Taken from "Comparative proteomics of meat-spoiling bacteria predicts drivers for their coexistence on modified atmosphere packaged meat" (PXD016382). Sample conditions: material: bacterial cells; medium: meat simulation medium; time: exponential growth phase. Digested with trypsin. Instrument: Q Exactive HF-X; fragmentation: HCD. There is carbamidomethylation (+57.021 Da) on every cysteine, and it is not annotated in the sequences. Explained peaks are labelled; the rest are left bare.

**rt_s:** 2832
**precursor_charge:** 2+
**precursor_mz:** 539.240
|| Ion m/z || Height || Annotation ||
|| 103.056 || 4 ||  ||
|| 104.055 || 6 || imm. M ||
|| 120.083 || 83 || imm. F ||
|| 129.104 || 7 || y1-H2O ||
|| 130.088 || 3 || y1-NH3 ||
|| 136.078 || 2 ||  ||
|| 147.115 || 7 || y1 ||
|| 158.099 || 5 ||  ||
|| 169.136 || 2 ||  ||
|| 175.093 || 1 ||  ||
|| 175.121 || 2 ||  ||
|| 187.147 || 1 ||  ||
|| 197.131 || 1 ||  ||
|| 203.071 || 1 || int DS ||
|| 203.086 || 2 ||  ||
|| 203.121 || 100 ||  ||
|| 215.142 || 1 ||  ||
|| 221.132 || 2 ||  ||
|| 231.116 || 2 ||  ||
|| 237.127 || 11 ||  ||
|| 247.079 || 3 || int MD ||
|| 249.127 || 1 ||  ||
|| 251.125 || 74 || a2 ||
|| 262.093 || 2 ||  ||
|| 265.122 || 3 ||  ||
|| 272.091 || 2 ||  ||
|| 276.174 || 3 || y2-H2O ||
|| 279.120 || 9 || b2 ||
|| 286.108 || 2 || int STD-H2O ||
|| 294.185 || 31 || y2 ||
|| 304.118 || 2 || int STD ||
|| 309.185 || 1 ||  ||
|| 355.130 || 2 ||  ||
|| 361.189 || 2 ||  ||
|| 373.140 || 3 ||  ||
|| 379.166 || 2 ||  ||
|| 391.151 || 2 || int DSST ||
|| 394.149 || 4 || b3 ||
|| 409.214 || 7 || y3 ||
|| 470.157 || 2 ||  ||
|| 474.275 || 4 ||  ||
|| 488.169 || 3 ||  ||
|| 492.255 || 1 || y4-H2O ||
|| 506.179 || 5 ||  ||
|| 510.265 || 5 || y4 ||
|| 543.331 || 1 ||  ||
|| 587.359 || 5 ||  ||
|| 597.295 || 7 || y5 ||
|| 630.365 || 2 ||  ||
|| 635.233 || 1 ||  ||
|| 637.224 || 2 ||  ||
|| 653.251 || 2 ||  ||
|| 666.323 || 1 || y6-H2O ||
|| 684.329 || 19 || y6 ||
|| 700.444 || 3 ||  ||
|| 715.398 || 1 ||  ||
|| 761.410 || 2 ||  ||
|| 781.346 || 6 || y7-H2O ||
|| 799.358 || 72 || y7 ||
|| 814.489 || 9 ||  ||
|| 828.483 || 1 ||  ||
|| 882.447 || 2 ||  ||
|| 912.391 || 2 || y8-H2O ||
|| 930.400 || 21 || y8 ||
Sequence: FMDSSTDFK
Reliability: almost certain
Modified residues: none; Theoretical neutral mass: 1076.4485 Da; Backbone bonds with an ion: 8 of 8; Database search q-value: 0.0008; Protein match: Large ribosomal subunit protein bL31B (rpmE2, A0A1D2LJ72); Specificity: one end was not made by the enzyme; Stretches of unproven order: none